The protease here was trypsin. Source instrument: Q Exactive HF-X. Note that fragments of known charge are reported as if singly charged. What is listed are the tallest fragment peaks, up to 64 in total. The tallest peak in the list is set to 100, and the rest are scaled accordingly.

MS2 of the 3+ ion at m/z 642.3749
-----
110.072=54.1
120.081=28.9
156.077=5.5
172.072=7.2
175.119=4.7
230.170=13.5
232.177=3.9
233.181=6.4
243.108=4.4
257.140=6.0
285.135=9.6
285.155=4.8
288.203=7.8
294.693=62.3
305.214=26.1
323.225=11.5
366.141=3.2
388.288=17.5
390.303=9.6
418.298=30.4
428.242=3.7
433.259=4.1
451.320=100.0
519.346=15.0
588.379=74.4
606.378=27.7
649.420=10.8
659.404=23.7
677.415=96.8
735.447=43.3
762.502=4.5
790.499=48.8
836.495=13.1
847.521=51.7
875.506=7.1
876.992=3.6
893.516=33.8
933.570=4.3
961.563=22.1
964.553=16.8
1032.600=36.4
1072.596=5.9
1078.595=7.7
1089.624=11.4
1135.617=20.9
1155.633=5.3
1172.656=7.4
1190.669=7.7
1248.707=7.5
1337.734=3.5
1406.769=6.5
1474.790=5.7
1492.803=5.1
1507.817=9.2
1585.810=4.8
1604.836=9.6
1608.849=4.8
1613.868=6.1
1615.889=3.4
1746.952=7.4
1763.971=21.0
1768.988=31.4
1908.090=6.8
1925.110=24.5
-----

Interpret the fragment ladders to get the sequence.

Given a precursor m/z of 642.3749 and a charge of 3+, the neutral mass equals 1924.103 Da.

The y-ion series, read from the C-terminus, with a start of 19.018 (water plus a proton):
y1 451.320: +432.302 = K(+304.21)
y2 588.379: +137.059 = H
y3 735.447: +147.068 = F
y4 836.495: +101.048 = T
y5 893.516: +57.021 = G
y6 964.553: +71.037 = A
y7 1078.595: +114.042 = N
y8 1135.617: +57.022 = G
y9 1248.707: +113.090 = L/I
y11 1406.769: +158.062 = a mass that would fit A + S, or G + T
y12 1507.817: +101.048 = T
Difference between MH+ and the last y ion: 417.29 = L/I with the terminal +304.21

Stepping through the b ions from the N-terminus, beginning from a proton (1.007):
b1 418.298: +417.291 = L/I with the terminal +304.21
b2 519.346: +101.048 = T
b3 606.378: +87.032 = S
b4 677.415: +71.037 = A
b5 790.499: +113.084 = L/I
b6 847.521: +57.022 = G
b7 961.563: +114.042 = N
b8 1032.600: +71.037 = A
b9 1089.624: +57.024 = G
b10 1190.669: +101.045 = T
b11 1337.734: +147.065 = F
b12 1474.790: +137.056 = H
What is left from the last b ion to MH+ less water: 432.31 = K(+304.21)

(tmtpro)-LTSALGNAGTFHK(tmtpro) is the matched peptide, and its calculated mass is 1924.103 Da. Note that the steps do not separate L from I.

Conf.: 99%
Interpreted peaks: 110.072 -> Imm-H; 120.081 -> Imm-F; 172.072 -> int GN; 243.108 -> int GNA; 257.140 -> int FH-CO; 285.135 -> int FH; 285.155 -> int LGN; 294.693 -> y2^2+; 305.214 -> cleaved tag; 390.303 -> a1; 418.298 -> b1; 451.320 -> y1; 519.346 -> b2; 588.379 -> y2; 606.378 -> b3; 649.420 -> a4; 659.404 -> b4-H2O; 677.415 -> b4; 735.447 -> y3; 762.502 -> a5; 790.499 -> b5; 836.495 -> y4; 847.521 -> b6; 875.506 -> y5-H2O; 893.516 -> y5; 933.570 -> a7; 961.563 -> b7; 964.553 -> y6; 1032.600 -> b8; 1072.596 -> b9-NH3; 1078.595 -> y7; 1089.624 -> b9; 1135.617 -> y8; 1172.656 -> b10-H2O; 1190.669 -> b10; 1248.707 -> y9; 1337.734 -> b11; 1406.769 -> y11; 1474.790 -> b12; 1507.817 -> y12; 1925.110 -> precursor